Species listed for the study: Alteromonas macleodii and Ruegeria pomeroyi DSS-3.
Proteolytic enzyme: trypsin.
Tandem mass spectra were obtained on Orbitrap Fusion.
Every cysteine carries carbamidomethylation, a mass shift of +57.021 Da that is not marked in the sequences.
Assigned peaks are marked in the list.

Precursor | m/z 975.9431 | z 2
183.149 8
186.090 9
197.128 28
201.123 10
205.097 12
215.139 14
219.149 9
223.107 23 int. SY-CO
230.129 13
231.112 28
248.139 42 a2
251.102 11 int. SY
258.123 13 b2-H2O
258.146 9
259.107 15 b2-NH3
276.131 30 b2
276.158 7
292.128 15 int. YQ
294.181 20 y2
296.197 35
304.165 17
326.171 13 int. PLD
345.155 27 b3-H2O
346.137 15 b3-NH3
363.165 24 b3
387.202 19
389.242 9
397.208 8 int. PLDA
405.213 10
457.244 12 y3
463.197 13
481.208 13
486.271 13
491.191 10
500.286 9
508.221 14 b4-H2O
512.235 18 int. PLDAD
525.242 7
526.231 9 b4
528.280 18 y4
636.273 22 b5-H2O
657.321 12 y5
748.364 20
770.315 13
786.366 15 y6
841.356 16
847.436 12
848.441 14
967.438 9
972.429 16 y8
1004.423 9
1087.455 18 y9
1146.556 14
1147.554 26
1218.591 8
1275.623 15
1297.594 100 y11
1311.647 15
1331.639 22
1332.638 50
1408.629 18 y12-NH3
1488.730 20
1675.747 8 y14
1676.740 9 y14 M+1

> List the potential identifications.
QFSYQPLDADEEAYFK
Estimated probability: 0.99
Also possible: none
Another precursor seems to contribute: ITVFGVGGAGGNAVNNMIEK/2 at m/z 974.50, with 215.14 -> b2, 389.24 -> y3, 748.36 -> y6, 847.44 -> y7, 1146.56 -> y11, 1331.64 -> y14